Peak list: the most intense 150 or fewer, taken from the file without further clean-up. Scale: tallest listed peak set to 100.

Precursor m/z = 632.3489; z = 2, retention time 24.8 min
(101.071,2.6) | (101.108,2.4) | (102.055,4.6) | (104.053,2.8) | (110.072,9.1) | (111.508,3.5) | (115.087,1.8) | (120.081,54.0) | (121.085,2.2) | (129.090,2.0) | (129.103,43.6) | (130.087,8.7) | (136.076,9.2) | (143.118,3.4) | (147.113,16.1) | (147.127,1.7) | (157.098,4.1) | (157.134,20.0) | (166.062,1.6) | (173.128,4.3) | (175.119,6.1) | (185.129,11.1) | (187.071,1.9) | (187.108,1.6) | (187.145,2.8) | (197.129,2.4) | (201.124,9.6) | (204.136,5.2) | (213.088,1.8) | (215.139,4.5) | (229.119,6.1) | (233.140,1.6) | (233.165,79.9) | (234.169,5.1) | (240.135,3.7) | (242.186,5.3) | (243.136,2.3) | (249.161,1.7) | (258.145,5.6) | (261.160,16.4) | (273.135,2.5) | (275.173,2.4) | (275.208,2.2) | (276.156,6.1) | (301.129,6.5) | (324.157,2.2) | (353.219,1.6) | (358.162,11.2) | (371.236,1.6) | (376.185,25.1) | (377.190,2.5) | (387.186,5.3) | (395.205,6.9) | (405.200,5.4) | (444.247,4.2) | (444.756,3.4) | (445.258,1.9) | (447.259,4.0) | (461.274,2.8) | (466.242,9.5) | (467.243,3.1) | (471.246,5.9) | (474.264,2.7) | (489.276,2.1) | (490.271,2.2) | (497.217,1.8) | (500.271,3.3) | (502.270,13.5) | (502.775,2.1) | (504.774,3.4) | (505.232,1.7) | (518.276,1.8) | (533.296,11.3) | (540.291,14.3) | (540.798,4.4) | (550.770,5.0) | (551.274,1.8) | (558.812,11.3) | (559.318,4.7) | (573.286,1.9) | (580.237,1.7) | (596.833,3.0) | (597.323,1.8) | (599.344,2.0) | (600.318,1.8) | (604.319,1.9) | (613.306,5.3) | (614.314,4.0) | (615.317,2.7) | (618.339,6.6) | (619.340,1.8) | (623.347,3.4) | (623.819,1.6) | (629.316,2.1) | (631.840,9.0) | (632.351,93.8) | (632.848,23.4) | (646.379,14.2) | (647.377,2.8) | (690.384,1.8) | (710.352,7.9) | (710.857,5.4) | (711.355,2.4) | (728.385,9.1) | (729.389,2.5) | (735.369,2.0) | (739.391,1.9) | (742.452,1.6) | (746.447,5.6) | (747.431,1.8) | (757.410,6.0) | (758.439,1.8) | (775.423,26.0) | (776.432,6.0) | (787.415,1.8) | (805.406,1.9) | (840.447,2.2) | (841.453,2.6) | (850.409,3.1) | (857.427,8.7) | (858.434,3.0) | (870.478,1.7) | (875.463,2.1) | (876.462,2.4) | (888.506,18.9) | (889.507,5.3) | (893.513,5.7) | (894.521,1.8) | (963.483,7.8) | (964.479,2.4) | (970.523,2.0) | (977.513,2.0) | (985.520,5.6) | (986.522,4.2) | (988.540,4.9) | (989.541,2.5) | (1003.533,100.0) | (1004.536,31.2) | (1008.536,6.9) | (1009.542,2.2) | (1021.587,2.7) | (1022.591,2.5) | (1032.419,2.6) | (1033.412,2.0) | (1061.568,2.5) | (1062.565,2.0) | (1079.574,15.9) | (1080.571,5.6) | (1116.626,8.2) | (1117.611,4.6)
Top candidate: FIDIELKEEK
Probability correct: 99%
Theoretical neutral mass: 1262.6758 Da | Intensity explained: 66% | Backbone bonds with an ion: 9 of 9 | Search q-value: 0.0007 | Protein: 3-dehydroquinate dehydratase (aroD, Q6LXF7) | Position in protein: 85-94 | Taxon: Methanococcus maripaludis | Precursor neutral mass: 1262.683 Da | Residues whose order the peaks leave open: none
Annotated peaks: imm(K) at 101.11, imm(E) at 102.06, imm(F) at 120.08, imm(F) M+1 at 121.09, y1-H2O at 129.10, y1-NH3 at 130.09, y1 at 147.11, int(ID-CO) at 201.12, int(IE-CO) at 215.14, int(ID) at 229.12, a2 at 233.17, a2 M+1 at 234.17, int(LK) at 242.19, int(IE) at 243.14, y2-H2O at 258.15, b2 at 261.16, y2 at 276.16, int(DIE) at 358.16, b3 at 376.19, b3 M+1 at 377.19, y3-H2O at 387.19, y3 at 405.20, y7++ at 444.76, y7++ M+1 at 445.26, a4 at 461.27, int(IDIE) at 471.25, b4 at 489.28, int(ELKE) at 500.27, y8++ at 502.27, y8++ M+1 at 502.78, y4 at 533.30, y9++ at 558.81, y9++ M+1 at 559.32, prec-H2O++ at 623.35, prec++ at 632.35, prec++ M+1 at 632.85, y5 at 646.38, y5 M+1 at 647.38, y6-H2O at 757.41, y6 at 775.42, y6 M+1 at 776.43, y7 at 888.51, y7 M+1 at 889.51, b8-H2O at 970.52, y8-H2O at 985.52, y8-H2O M+1 at 986.52, b8 at 988.54, b8 M+1 at 989.54, y8 at 1003.53, y8 M+1 at 1004.54, y9 at 1116.63
Probable second peptide in the scan: AIADFKELTAGK [z=2] - b2 at 185.13, y2 at 204.14, y3 at 275.17, y7 at 746.45, y8 at 893.51, y9 at 1008.54, y10 at 1079.57

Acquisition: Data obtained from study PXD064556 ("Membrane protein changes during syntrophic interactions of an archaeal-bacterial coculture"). The study covers Nitratidesulfovibrio vulgaris str. Hildenborough and Methanococcus maripaludis S2. Sample conditions: treatment: monoculture; material: whole cells; medium: CCMA medium, anaerobic, 37 °C; time: stationary phase. Protein cleavage by trypsin. Mass spectrometer: Orbitrap Exploris 480. Fragmentation method: HCD.